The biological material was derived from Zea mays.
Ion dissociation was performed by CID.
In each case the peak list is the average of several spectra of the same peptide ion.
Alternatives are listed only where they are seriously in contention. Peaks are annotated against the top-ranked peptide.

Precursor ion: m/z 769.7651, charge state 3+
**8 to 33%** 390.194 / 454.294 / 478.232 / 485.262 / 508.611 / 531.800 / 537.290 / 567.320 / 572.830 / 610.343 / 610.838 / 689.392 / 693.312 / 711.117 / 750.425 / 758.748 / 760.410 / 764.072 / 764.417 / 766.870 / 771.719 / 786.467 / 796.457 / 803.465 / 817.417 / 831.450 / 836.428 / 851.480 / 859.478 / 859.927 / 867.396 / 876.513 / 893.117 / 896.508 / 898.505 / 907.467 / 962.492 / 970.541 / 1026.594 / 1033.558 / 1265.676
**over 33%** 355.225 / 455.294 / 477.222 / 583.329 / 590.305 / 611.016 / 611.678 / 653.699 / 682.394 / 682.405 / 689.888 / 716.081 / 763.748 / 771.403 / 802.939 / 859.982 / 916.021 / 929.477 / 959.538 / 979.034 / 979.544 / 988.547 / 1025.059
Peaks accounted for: {"y5": 390.194, "y6 +S": 477.222, "y7 +L": 590.305, "y10 +PEI": 929.477, "y21 2+": 1033.558, "b3 +IQL": 355.225, "b4 +V": 454.294, "b5 +E": 583.329, "b6 +V": 682.405, "b12": 1265.676, "b13 2+ +L": 689.888, "b15 2+ +PE": 802.939, "b16 2+ +I": 859.478, "b17 2+ +L": 916.021, "b18 2+ +S": 959.538, "y21-NH3 2+": 1025.059, "b19-H2O 2+": 979.034, "b19-NH3 2+": 979.544, "precursor-H2O 3+": 763.748, "precursor-NH3 3+": 764.072, "y6 isotope": 478.232, "precursor-NH3 3+ isotope": 764.417, "b16 2+ isotope": 859.982}
Hits: {"IQLVEVSKPSPSLPEILSGIGGS": "99%"}
Molecular formula: C103H175N25O34
Calculated mass: 2306.2733 Da
Matched intensity: 47%
Backbone bonds with an ion: 11 of 22
Stretches of unproven order: I1-Q2, S7-S12, P14-E15, G19-S23